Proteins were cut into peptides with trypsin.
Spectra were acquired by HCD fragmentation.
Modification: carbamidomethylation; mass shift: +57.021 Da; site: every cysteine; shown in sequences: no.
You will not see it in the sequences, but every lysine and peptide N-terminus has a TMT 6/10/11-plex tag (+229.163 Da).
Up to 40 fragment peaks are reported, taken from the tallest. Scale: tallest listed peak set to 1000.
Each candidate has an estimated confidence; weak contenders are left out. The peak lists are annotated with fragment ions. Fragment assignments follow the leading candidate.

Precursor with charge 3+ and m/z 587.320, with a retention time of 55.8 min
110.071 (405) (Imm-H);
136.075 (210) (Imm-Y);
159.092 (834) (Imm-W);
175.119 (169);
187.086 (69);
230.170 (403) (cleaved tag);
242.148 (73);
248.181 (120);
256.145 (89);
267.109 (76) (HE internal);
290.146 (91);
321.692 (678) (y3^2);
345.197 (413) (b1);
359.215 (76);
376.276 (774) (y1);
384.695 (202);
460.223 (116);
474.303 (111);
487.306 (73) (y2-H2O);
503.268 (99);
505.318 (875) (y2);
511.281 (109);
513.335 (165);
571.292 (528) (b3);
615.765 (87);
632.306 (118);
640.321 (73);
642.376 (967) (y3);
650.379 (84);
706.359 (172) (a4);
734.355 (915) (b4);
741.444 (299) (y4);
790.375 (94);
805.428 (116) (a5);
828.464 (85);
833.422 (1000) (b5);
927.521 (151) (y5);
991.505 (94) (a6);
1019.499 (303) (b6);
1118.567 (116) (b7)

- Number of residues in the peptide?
  The peptide has 10 residues.

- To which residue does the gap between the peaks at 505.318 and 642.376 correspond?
  The observed gap, 137.058, agrees with the residue mass of histidine (H), 137.059.

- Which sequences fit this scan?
  DPEYVWVHEK (0.99)

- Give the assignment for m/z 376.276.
  You are looking at y1 at m/z 376.276, which corresponds to the last residue (K), charge 1+.

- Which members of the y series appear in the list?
  y1, y2, y3, y4 and y5.

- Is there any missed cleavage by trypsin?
  None.